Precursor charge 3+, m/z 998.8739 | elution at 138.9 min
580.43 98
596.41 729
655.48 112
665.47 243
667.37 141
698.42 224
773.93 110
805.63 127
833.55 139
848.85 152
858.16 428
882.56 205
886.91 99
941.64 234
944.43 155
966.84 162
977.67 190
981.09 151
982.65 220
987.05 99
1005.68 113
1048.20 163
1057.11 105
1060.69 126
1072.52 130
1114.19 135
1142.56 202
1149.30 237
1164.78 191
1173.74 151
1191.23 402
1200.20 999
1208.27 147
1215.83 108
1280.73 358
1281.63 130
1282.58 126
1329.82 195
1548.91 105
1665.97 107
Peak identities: 596.41 is y5 | 665.47 is b10++ | 667.37 is y6 | 698.42 is b4 | 833.55 is y16++ | 858.16 is b14++ | 882.56 is y8 | 977.67 is a7 or y9-H2O | 1005.68 is b7 | 1048.20 is b18-H2O++ | 1057.11 is b18++ | 1114.19 is b19++ | 1149.30 is y22++ | 1164.78 is b20++ | 1191.23 is b21-H2O++ | 1200.20 is b21++ | 1215.83 is b9 | 1280.73 is y12 | 1281.63 is y12 13C | 1329.82 is b10 | 1665.97 is y16
Peptide: [TMT6plex]-LSHMPPLPLNPSSNPTSLNTAPPVQR (high)
PTMs: a TMT 6/10/11-plex tag on the N-terminus
Chemical formula: C129[13C]4H217N36[15N]O39S
Theoretical neutral mass: 2993.5960 Da
Source protein: B-cell CLL/lymphoma 9 protein (BCL9, O00512)
Protein positions: 814-839
Species: Homo sapiens
Neutral mass: 2993.600 Da

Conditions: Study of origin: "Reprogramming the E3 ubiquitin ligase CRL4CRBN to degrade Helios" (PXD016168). This one is from Homo sapiens. Recorded for this sample: run type: fraction series; strain: Jurkat; material: cells; health: T-cell acute lymphoblastic leukemia cell line; time: 4 hours; tmt channels: vehicle (DMSO) x3, ALV1 1 µM, ALV2 1 µM; fraction: 23. The peptides result from digestion with trypsin. Spectra were acquired by CID fragmentation; the instrument was Orbitrap Fusion Lumos. Fragment masses are of low resolution, good to about 0.5 m/z.